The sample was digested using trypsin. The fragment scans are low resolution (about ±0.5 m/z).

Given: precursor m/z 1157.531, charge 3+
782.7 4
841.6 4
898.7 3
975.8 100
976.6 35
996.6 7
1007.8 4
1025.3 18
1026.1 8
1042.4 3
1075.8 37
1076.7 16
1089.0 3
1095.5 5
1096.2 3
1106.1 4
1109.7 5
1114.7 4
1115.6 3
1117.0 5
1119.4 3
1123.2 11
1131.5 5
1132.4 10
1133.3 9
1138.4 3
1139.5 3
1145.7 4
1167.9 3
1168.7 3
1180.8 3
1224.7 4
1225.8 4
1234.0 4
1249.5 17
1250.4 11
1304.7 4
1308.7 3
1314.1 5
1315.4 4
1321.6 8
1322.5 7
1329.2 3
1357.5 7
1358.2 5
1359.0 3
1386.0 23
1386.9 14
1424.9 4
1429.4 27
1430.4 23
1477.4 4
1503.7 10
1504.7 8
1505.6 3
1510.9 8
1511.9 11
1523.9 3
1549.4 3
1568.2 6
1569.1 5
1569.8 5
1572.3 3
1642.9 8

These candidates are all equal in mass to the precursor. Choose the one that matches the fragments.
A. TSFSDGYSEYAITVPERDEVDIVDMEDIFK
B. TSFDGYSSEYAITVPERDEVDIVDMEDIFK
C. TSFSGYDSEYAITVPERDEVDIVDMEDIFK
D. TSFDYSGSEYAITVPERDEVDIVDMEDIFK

Option D. Matched b and y ion counts: 14 for A, 15 for B, 14 for C and 17 for D.

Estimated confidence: confident
Interpreted peaks:
* 996.6 = y8
* 1109.7 = y9
* 1224.7 = y10
* 975.8 = y16++
* 1025.3 = y17++
* 1075.8 = y18++
* 1132.4 = y19++
* 1167.9 = y20++
* 1249.5 = y21++
* 1357.5 = y23++
* 1386.0 = y24++
* 1429.4 = y25++
* 1510.9 = y26++
* 1321.6 = b12
* 1123.2 = y19-H2O++
* 1503.7 = b14-H2O
* 1322.5 = b12 isotope
* 1504.7 = b14-H2O isotope